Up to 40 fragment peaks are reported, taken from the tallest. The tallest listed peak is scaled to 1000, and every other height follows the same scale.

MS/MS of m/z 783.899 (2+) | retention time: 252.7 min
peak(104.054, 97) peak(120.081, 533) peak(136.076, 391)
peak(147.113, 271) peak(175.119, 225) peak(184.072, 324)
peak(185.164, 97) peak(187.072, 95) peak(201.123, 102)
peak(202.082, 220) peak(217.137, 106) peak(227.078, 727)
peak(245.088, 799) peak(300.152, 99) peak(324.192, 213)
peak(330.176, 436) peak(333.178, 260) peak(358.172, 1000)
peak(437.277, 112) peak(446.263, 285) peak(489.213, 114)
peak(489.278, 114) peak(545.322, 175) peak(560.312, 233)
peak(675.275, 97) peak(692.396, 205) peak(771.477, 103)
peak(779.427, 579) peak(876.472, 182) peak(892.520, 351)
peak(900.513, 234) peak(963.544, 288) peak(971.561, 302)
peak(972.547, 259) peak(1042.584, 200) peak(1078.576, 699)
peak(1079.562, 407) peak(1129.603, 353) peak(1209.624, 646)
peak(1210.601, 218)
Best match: [+43.0058]-SNLMDAISFVLGEK 0.99
Calculated mass: 1565.7759 Da; Cleavages seen: 11 of 13; Protein's organism: Homo sapiens; Neutral mass: 1565.783 Da; Stretches of unproven order: S1-N2, G12-E13
Fragment assignments: 358.172 = b3 | 245.088 = b2 | 227.078 = b2-H2O | 1078.576 = y10 | 1209.624 = y11 | 779.427 = y7 | 120.081 = imm F | 330.176 = a3 | 892.520 = y8 | 963.544 = y9 | 446.263 = y4 | 147.113 = y1 | 333.178 = y3 | 692.396 = y6 | 545.322 = y5 | 489.213 = b4 | 201.123 = internal IS | 675.275 = b6 | 104.054 = imm M | 187.072 = internal DA

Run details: Biological source: Homo sapiens. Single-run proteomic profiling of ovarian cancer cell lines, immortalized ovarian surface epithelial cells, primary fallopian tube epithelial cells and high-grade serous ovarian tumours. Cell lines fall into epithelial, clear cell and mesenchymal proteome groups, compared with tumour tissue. Experimental condition: material: cell line; strain: TOV112D. Protease used: trypsin. These are HCD spectra.